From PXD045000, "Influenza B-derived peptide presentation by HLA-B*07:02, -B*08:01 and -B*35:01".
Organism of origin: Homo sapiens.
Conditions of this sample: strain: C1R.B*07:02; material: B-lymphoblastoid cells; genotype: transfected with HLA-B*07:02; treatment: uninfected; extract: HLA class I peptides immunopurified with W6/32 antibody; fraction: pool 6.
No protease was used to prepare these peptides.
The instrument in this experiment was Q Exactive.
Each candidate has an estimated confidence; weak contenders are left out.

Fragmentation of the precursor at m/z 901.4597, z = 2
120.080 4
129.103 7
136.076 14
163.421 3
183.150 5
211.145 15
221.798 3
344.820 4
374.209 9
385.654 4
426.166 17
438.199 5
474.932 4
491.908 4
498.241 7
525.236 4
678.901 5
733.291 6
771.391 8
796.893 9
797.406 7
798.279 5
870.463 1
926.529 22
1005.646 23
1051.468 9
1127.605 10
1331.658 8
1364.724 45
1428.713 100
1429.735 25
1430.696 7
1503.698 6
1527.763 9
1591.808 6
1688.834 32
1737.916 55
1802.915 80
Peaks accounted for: y8 = 926.53, y10 +SN = 1127.61, y12 +GM(ox) = 1331.66, y13 +P = 1428.71, y15 +PY = 1688.83, b2 +IP = 211.15, b3 +Y = 374.21, b14^2 = 771.39, y13-64 = 1364.72, a2 = 183.15, Imm-Y = 136.08
Interpretation: IPYPGM(ox)SNPEVIRALE
Probability correct: 90%
Mods: oxidation on M6 | Formula: C80H128N20O25S | Precursor error: -1.8 ppm | Matched intensity: 46% | Bonds covered: 7 of 15 | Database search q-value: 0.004 | Protein match: Tyrosine-protein kinase HCK (HCK, P08631) | Protein positions: 456-471 | Stretches of unproven order: G5-M6, S7-N8, P9-A14, L15-E16